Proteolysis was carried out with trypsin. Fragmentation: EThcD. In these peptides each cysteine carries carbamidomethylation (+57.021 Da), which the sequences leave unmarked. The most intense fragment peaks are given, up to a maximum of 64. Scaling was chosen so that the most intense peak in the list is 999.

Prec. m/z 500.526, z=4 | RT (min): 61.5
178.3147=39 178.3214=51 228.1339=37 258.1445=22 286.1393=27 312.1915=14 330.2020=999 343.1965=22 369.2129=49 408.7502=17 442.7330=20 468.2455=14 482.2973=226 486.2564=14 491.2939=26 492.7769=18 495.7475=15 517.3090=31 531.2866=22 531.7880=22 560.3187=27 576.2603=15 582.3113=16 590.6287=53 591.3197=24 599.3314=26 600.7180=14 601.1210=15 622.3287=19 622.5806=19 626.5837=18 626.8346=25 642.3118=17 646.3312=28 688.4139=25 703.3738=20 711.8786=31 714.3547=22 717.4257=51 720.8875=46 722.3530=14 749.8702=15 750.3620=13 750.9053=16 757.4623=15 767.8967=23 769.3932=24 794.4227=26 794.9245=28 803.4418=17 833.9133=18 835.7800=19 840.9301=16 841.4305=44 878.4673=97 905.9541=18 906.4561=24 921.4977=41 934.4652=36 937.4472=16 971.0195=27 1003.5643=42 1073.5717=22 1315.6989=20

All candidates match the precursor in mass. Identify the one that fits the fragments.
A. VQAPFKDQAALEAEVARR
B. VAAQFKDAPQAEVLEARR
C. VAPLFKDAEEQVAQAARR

(A)
b, y, c and z ions with a match: 13 for A, 3 for B and 2 for C.

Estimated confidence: 99%
What each peak is: 591.3197 -> y16^3+, 343.1965 -> z6^2+, 599.3314 -> z11^2+, 720.8875 -> z13^2+, 794.4227 -> z14^2+, 878.4673 -> z16^2+, 228.1339 -> b2, 560.3187 -> c5, 688.4139 -> c6, 803.4418 -> c7, 1073.5717 -> c10, 1315.6989 -> c12, 921.4977 -> c17^2+, 769.3932 -> b7-NH3, 794.9245 -> z14^2+ isotope